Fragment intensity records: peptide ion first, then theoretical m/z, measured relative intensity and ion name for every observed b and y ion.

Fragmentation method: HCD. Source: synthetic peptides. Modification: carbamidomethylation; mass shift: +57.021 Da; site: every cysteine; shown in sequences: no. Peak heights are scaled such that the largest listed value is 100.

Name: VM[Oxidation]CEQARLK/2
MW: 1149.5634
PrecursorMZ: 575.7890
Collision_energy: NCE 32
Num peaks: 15
147.113 18 y1
247.111 22 b2
260.197 6 y2
407.142 4 b3
416.298 9 y3
446.194 7 b7^2+
452.737 18 y7^2+
487.335 13 y4
526.255 54 y8^2+
615.394 26 y5
744.436 29 y6
891.381 5 b7
904.467 100 y7
1004.465 3 b8
1051.502 4 y8

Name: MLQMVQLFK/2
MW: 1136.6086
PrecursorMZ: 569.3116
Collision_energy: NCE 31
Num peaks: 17
147.113 18 y1
245.132 37 b2
294.181 29 y2
317.700 2 y5^2+
373.190 31 b3
407.265 28 y3
447.249 4 y7^2+
503.791 5 y8^2+
504.231 4 b4
535.324 32 y4
603.299 2 b5
634.392 45 y5
731.358 1 b6
765.433 94 y6
844.442 1 b7
893.491 100 y7
1006.575 29 y8

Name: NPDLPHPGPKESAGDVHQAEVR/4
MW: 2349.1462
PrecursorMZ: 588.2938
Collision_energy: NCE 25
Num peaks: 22
175.119 5 y1
212.103 16 b2
274.187 12 y2
327.130 6 b3
370.196 6 y6^2+
419.730 55 y7^2+
440.214 14 b4
474.267 9 y4
541.273 5 y10^2+
559.617 24 y16^3+
583.617 8 b17^3+
584.789 48 y11^2+
602.326 15 y5
605.303 12 y17^3+
637.654 100 y18^3+
649.310 5 y12^2+
674.326 4 b6
675.348 23 y19^3+
713.691 34 y20^3+
746.042 6 y21^3+
756.857 26 b15^2+
838.921 12 y16^2+

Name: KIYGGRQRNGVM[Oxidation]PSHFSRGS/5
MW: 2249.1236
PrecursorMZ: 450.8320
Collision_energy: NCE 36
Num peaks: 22
106.050 10 y1
163.071 2 y2
242.186 2 b2
277.140 6 y5^2+
319.172 4 y3
345.670 33 y6^2+
374.178 2 y10^3+
389.186 3 y7^2+
402.230 3 b7^2+
406.204 56 y4
410.567 5 b11^3+
437.712 13 y8^2+
459.579 8 b12^3+
483.233 5 y13^3+
491.930 2 b13^3+
520.940 2 b14^3+
537.302 17 b9^2+
553.273 100 y5
670.322 4 y18^3+
690.332 22 y6
777.364 4 y7
874.417 4 y8

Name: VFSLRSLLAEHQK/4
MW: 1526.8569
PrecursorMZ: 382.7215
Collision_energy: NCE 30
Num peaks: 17
147.113 9 y1
206.619 6 y3^2+
247.144 8 b2
271.140 1 y4^2+
275.171 30 y2
306.659 14 y5^2+
309.175 1 y8^3+
363.201 8 y6^2+
412.230 53 y3
427.914 11 y11^3+
476.937 6 y12^3+
541.273 32 y4
597.851 32 y10^2+
612.310 100 y5
641.367 98 y11^2+
725.394 26 y6
925.510 3 y8

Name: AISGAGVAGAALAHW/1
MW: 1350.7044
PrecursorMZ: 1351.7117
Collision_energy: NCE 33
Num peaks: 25
205.097 4 y1
272.160 2 b3
329.182 3 b4
342.156 100 y2
400.219 5 b5
413.193 34 y3
457.241 15 b6
526.277 21 y4
556.309 17 b7
597.314 28 y5
627.346 13 b8
668.352 12 y6
684.367 11 b9
725.373 25 y7
755.405 28 b10
796.410 22 y8
826.442 32 b11
895.478 4 y9
939.526 8 b12
952.500 11 y10
1010.563 8 b13
1023.537 3 y11
1080.558 5 y12
1147.622 19 b14
1167.591 10 y13

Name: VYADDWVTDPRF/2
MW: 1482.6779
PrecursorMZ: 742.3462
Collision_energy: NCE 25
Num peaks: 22
166.086 1 y1
263.139 29 b2
322.187 1 y2
334.176 7 b3
419.240 100 y3
449.203 5 b4
534.267 6 y4
564.230 8 b5
611.280 1 y10^2+
635.315 26 y5
659.807 1 b11^2+
692.812 5 y11^2+
734.383 25 y6
750.309 13 b6
849.378 8 b7
920.462 15 y7
950.425 2 b8
1035.489 11 y8
1065.452 7 b9
1150.516 17 y9
1221.553 41 y10
1384.617 3 y11

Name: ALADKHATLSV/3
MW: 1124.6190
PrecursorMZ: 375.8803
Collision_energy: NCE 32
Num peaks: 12
118.086 100 y1
185.128 89 b2
205.118 51 y2
256.166 7 b3
318.677 10 b6^2+
354.195 9 b7^2+
371.193 5 b4
404.719 13 b8^2+
499.287 3 b5
636.346 12 b6
707.383 8 b7
808.431 16 b8

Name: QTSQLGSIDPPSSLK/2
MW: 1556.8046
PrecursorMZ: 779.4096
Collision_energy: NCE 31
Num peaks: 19
147.113 7 y1
230.114 5 b2
260.197 2 y2
317.146 2 b3
347.229 3 y3
445.204 7 b4
531.314 6 y5
558.288 6 b5
615.310 1 b6
628.366 100 y6
702.342 2 b7
715.380 1 y14^2+
743.393 8 y7
856.477 4 y8
930.453 1 b9
943.509 5 y9
1000.531 22 y10
1113.615 9 y11
1241.674 1 y12

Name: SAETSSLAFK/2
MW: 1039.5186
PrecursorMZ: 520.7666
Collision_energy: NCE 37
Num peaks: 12
147.113 30 y1
159.076 100 b2
288.119 13 b3
294.181 59 y2
365.218 52 y3
476.199 1 b5
478.302 21 y4
565.334 27 y5
652.366 45 y6
753.414 53 y7
882.457 37 y8
953.494 3 y9

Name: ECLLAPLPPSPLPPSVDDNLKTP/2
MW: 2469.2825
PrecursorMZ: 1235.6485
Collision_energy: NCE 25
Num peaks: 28
217.118 4 y2
290.081 15 b2
345.213 9 y3
403.165 48 b3
516.249 39 b4
572.340 6 y5
587.286 70 b5
684.339 19 b6
797.423 55 b7
802.394 10 y7
837.441 67 y16^2+
894.475 10 b8
901.463 3 y8
942.509 35 y18^2+
978.028 12 y19^2+
988.495 5 y9
1078.560 9 b10
1085.547 6 y10
1178.117 4 b22^2+
1182.600 73 y11
1288.697 20 b12
1392.737 16 y13
1479.769 5 y14
1576.822 9 y15
1668.903 3 b16
1673.875 100 y16
1884.011 28 y18
1955.048 6 y19

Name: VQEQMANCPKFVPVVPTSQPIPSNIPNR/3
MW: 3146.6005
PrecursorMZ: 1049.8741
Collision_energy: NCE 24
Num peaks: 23
175.119 9 y1
228.134 9 b2
386.215 25 y3
499.299 5 y4
504.285 14 y9^2+
667.305 14 b11^2+
710.881 86 y13^2+
716.839 19 b12^2+
760.415 16 y14^2+
765.366 5 b13^2+
797.426 70 y7
814.900 22 b14^2+
858.476 19 y16^2+
864.434 22 b15^2+
912.960 7 b16^2+
961.387 5 b8
1007.563 100 y9
1222.654 8 y11
1420.754 64 y13
1432.671 30 b12
1628.792 7 b14
1715.944 7 y16
1727.861 32 b15

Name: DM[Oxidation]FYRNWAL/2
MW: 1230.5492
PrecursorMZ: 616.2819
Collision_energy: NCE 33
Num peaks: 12
132.102 44 y1
203.139 22 y2
263.070 49 b2
410.138 11 b3
515.216 12 b7^2+
659.362 16 y5
729.302 9 b5
822.426 36 y6
843.345 62 b6
969.494 100 y7
1029.425 29 b7
1100.462 17 b8

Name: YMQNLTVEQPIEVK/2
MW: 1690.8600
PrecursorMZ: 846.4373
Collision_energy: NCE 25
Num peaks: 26
147.113 7 y1
246.181 13 y2
295.111 10 b2
375.224 13 y3
423.170 14 b3
488.308 2 y4
537.213 12 b4
585.361 40 y5
635.356 1 y11^2+
650.297 26 b5
699.385 18 y12^2+
713.419 13 y6
751.344 6 b6
764.906 5 y13^2+
842.462 48 y7
850.413 5 b7
941.530 39 y8
979.455 3 b8
1042.578 100 y9
1107.514 5 b9
1155.662 25 y10
1269.705 34 y11
1317.651 1 b11
1397.763 12 y12
1446.693 2 b12
1545.762 2 b13